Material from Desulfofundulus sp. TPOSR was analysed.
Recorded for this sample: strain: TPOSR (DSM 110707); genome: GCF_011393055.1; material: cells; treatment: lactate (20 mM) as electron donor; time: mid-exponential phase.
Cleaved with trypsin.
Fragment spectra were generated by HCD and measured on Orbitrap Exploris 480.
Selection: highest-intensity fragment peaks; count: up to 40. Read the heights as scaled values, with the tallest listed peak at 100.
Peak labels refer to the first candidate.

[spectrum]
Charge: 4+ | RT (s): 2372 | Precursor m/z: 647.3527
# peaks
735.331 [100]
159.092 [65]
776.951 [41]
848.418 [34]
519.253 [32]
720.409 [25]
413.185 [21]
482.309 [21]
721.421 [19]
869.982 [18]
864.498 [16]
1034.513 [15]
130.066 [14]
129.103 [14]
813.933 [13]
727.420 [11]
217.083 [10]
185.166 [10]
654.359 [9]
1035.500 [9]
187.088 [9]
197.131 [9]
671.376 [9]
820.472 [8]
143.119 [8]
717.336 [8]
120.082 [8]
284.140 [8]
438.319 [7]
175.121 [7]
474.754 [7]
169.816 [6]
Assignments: y1 +R = 175.121, y4 +SQE = 519.253, y6 +SE = 735.331, y7 +L = 848.418, b2 +VP = 197.131, b12(2+) = 720.409, b13(2+) +I = 776.951, b14(2+) +W = 869.982, internal SE = 217.083, internal PW = 284.140, internal PWE = 413.185, immonium W = 159.092
Call: VPLKYQGLKPWEIWLSESQER
Match probability: 90%
Runners-up: n/a
Molecular formula: C121H184N30O33 | Calculated mass: 2585.3642 Da | Mass error: +6.8 ppm | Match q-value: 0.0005 | Protein match: Phosphoribosylformylglycinamidine synthase subunit PurL (purL, A0A1M6J4M5) | Location: 495-515 | Order not shown by the fragments: V1-P2, L3-E12, S16-E17, S18-E20